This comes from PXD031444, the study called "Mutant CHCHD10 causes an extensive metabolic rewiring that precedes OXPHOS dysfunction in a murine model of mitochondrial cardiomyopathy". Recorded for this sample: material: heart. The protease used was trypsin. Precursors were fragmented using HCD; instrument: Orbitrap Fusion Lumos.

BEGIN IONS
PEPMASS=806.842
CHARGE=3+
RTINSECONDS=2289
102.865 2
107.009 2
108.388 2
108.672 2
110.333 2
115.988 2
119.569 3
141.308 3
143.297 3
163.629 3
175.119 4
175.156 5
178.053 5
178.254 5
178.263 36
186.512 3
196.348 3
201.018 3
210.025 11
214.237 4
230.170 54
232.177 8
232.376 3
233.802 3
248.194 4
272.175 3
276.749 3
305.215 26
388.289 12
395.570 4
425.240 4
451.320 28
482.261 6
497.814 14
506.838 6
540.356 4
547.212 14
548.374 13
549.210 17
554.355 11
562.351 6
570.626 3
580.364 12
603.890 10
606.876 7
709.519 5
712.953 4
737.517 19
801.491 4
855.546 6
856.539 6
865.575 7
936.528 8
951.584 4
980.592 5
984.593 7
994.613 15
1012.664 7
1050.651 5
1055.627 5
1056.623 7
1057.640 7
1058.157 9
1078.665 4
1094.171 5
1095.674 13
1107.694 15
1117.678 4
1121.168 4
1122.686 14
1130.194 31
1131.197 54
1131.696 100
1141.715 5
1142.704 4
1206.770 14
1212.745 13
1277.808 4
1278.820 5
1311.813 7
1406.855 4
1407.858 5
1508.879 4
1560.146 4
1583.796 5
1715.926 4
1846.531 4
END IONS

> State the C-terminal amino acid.
K = lysine.

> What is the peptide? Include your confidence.
  [TMTpro]-K[TMTpro]QEIVAEK[TMTpro]EK[TMTpro], 0.99

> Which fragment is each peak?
{"cleaved tag": 305.215, "y1": 451.320, "b3++": 497.814, "y3++": 506.838, "b4++": 554.355, "y2-H2O": 562.351, "y2": 580.364, "b5++": 603.890, "y5++": 606.876, "a1": 709.519, "y7++": 712.953, "b1": 737.517, "b2": 865.575, "b9++": 984.593, "b3": 994.613, "y3": 1012.664, "b4": 1107.694, "y4": 1141.715, "b5": 1206.770, "y5": 1212.745, "b6": 1277.808, "b6 isotope": 1278.820, "y6": 1311.813, "b7": 1406.855, "b7 isotope": 1407.858}

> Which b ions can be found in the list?
b1, b2, b3, b4, b5, b6, b7 and b9.

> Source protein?
Coronin-1C (Coro1c, Q9WUM4), residues 205 to 214.

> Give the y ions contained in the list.
y1, y2, y3, y4, y5, y6 and y7.